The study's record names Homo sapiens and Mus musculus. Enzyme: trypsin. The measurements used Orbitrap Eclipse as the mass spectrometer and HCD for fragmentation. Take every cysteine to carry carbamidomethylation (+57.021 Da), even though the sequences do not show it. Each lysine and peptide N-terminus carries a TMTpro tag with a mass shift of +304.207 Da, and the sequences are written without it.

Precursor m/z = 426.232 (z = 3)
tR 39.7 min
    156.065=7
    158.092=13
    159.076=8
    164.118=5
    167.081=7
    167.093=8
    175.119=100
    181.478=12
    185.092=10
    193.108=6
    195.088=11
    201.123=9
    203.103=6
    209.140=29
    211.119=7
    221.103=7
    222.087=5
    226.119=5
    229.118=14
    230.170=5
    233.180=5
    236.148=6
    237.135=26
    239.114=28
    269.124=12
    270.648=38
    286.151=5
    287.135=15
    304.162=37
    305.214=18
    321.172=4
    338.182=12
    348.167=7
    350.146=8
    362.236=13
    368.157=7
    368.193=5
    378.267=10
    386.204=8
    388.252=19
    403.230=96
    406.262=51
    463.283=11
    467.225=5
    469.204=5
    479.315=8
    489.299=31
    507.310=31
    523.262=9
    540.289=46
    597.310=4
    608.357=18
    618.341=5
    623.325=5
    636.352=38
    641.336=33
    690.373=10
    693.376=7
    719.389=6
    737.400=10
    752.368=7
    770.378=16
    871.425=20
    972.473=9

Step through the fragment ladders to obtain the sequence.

At charge 3+, a precursor m/z of 426.232 gives a neutral mass of 1275.674 Da.

y series | from C-terminus | start H2O + H+ (19.018):
y1 175.119: +156.101 = R
y2 304.162: +129.043 = E
y3 403.230: +99.068 = V
y4 540.289: +137.059 = H
y5 641.336: +101.047 = T
y6 770.378: +129.042 = E
y7 871.425: +101.047 = T
The last y ion falls 405.26 short of MH+, which corresponds to T with the terminal +304.21

With a proton (1.007) as the starting point, the b ladder from the N-terminus reads:
b1 406.262: +405.255 = T with the terminal +304.21
b2 507.310: +101.048 = T
b3 636.352: +129.042 = E
b4 737.400: +101.048 = T

Match: TTETHVER, calculated mass 1275.674 Da.

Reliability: 0.99
What each peak is: 158.092: y1-NH3+ | 175.119: y1+ | 201.123: int. VE-CO | 209.140: int. HV-CO | 211.119: int. TH-CO | 221.103: int. TH-H2O | 229.118: int. VE | 237.135: int. HV | 239.114: int. TH | 270.648: y4++ | 286.151: y2-H2O+ | 287.135: y2-NH3+ | 304.162: y2+ | 305.214: cleaved tag | 321.172: y5++ | 338.182: int. THV | 350.146: int. ETH-H2O | 368.157: int. ETH | 378.267: a1+ | 386.204: y3-NH3+ | 403.230: y3+ | 406.262: b1+ | 467.225: int. ETHV | 469.204: int. TETH | 479.315: a2+ | 489.299: b2-H2O+ | 507.310: b2+ | 523.262: y4-NH3+ | 540.289: y4+ | 608.357: a3+ | 618.341: b3-H2O+ | 623.325: y5-H2O+ | 636.352: b3+ | 641.336: y5+ | 719.389: b4-H2O+ | 737.400: b4+ | 752.368: y6-H2O+ | 770.378: y6+ | 871.425: y7+